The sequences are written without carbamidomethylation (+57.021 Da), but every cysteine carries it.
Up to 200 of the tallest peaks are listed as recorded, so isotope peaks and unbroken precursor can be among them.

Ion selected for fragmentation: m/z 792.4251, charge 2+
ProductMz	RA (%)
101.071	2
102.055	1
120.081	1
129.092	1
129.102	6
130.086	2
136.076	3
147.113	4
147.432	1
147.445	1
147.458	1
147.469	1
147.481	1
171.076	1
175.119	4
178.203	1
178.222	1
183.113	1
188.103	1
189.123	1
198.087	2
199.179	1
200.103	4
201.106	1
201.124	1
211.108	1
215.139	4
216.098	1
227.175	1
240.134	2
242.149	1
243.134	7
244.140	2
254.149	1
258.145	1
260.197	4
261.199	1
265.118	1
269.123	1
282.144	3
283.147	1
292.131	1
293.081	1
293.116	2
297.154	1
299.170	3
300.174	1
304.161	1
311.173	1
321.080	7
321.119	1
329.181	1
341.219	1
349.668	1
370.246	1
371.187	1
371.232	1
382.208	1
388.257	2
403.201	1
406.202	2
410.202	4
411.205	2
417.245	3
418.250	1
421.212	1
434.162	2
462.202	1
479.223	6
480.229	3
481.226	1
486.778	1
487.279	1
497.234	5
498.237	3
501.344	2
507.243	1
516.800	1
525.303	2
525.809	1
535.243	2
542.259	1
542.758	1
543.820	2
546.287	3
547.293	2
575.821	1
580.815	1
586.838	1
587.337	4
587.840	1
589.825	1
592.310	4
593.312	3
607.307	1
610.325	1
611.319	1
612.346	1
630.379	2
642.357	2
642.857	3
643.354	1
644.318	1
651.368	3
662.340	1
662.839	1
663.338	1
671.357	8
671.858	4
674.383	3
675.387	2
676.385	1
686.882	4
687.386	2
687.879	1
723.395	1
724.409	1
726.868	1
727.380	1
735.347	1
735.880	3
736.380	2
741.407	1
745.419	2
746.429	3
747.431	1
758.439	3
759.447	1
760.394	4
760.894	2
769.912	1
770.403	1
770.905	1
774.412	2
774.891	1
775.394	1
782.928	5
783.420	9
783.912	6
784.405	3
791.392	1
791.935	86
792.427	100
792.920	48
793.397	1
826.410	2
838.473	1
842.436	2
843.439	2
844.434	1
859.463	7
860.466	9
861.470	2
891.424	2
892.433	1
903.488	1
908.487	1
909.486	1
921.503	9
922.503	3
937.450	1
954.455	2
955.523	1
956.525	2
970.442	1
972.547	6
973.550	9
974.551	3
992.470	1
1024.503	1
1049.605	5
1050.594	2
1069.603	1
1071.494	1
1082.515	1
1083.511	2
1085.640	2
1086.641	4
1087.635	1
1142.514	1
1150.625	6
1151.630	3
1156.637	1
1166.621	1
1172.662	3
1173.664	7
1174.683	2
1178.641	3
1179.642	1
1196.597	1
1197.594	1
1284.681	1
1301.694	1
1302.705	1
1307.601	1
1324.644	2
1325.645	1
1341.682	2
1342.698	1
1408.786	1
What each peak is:
- 147.113: y1+ +K
- 260.197: y2+ +L
- 388.257: y3+ +Q
- 501.344: y4+ +L
- 630.379: y5+ +E
- 758.439: y6+ +Q
- 921.503: y7+ +Y
- 1049.605: y8+ +K
- 525.303: y8++
- 1178.641: y9+ +E
- 589.825: y9++
- 671.357: y10++ +Y
- 735.880: y11++ +E
- 243.134: b2+ +LE
- 406.202: b3+ +Y
- 535.243: b4+ +E
- 663.338: b5+ +K
- 826.410: b6+ +Y
- 954.455: b7+ +Q
- 1083.511: b8+ +E
- 542.259: b8++
- 1196.597: b9+ +L
- 1324.644: b10+ +Q
- 129.102: y1-H2O+
- 130.086: y1-NH3+
- 370.246: y3-H2O+
- 371.232: y3-NH3+
- 741.407: y6-NH3+
- 903.488: y7-H2O+
- 516.800: y8-NH3++
- 580.815: y9-H2O++
- 662.340: y10-H2O++
- 726.868: y11-H2O++
- 1307.601: b10-NH3+
- 215.139: a2+
- 507.243: a4+
- 783.420: precursor-H2O++
- 783.912: precursor-NH3++
- 792.427: precursor++
- 371.187: QEL internal
- 403.201: YEK-H2O internal
- 421.212: YEK internal
- 101.071: Imm-Q
- 102.055: Imm-E
- 136.076: Imm-Y
- 244.140: b2+ isotope
- 261.199: y2+ isotope
- 525.809: y8++ isotope
- 542.758: b8++ isotope
- 662.839: y10-H2O++ isotope
- 671.858: y10++ isotope
- 727.380: y11-H2O++ isotope
- 736.380: y11++ isotope
- 759.447: y6+ isotope
- 784.405: precursor-NH3++ isotope
- 792.920: precursor++ isotope
- 922.503: y7+ isotope
- 1050.594: y8+ isotope
- 1179.642: y9+ isotope
- 1197.594: b9+ isotope
- 1325.645: b10+ isotope
Putative peptide: LEYEKYQELQLK
Assignment confidence: fairly confident, 90%
Runners-up: n/a
PTMs: none; Molecular formula: C73H114N16O23; Monoisotopic mass: 1582.8243 Da; Cleavages seen: 11 of 11; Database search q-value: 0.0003; Termini: one end was not made by the enzyme; Residues the ladder does not order: none

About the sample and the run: Conditions of this sample: run type: standard; material: synthetic tryptic peptide pool. MS/MS on Orbitrap Fusion ETD, fragmentation by HCD. No biological sample was used; the peptides were synthesised.